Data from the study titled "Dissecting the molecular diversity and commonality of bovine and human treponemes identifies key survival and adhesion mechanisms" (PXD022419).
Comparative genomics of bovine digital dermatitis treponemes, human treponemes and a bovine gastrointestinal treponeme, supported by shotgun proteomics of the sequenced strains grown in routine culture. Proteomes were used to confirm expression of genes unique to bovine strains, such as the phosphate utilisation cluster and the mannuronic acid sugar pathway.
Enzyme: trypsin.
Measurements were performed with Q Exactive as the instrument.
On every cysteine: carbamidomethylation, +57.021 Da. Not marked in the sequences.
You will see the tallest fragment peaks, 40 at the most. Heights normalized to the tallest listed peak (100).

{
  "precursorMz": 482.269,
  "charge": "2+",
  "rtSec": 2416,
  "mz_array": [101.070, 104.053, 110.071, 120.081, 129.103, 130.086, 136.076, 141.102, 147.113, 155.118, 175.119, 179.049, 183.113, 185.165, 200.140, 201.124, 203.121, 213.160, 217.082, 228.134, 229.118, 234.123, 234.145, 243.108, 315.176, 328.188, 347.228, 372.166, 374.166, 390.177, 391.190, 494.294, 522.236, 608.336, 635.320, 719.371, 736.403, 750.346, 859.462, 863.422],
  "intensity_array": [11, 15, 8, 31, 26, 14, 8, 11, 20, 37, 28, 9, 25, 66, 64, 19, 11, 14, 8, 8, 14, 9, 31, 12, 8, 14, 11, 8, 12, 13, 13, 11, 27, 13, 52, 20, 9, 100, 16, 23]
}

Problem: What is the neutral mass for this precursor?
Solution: First m/z − 1.00728, then × 2: 962.523 Da.

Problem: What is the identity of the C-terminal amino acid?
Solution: That is lysine (K).

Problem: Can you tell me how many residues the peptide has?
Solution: The peptide has 8 residues.

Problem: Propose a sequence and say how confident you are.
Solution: {"NLQNFLSK": "firm, 99%"}

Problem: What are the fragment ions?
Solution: 101.070: Q immonium; 120.081: F immonium; 129.103: y1-H2O; 130.086: y1-NH3; 147.113: y1; 200.140: a2; 228.134: b2; 234.145: y2; 347.228: y3; 390.177: QNF internal; 494.294: y4; 608.336: y5; 719.371: y6-NH3; 736.403: y6
Another precursor seems to contribute: VLDLMSER, 2+, precursor 481.75. Ions: 175.119: y1; 213.160: b2; 328.188: b3; 391.190: y3; 522.236: y4; 635.320: y5; 750.346: y6